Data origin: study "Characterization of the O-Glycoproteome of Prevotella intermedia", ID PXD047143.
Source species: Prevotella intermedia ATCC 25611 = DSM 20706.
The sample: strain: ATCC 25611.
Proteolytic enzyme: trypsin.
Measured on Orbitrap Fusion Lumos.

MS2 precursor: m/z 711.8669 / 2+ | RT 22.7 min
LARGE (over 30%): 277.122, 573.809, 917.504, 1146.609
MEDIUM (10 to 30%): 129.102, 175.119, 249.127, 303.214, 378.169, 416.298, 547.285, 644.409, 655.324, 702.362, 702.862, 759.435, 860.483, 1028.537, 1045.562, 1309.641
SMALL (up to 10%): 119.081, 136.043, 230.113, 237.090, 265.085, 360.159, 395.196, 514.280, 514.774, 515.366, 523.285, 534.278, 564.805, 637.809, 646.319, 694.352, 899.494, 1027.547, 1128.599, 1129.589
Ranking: {"IM[Dioxidation]TQGTDEVIKR": "90%"}
PTMs: dioxidation on M2 | Formula: C58H103N17O22S | Precursor error: +0.6 ppm | Share of listed intensity explained: 91% | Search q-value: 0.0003 | Residues the ladder does not order: none
Peak assignments: 175.119 is y1, 230.113 is int TQ, 237.090 is int M[Dioxidation]T-28, 249.127 is a2, 265.085 is int M[Dioxidation]T, 277.122 is b2, 303.214 is y2, 360.159 is b3-18, 378.169 is b3, 416.298 is y3, 514.280 is y9-18^2+, 514.774 is y9-17^2+, 515.366 is y4, 523.285 is y9^2+, 564.805 is y10-18^2+, 573.809 is y10^2+, 644.409 is y5, 646.319 is y11-18^2+, 655.324 is y11^2+, 702.862 is prec-18^2+, 759.435 is y6, 860.483 is y7, 899.494 is y8-18, 917.504 is y8, 1027.547 is y9-18, 1028.537 is y9-17, 1045.562 is y9, 1128.599 is y10-18, 1129.589 is y10-17, 1146.609 is y10, 1309.641 is y11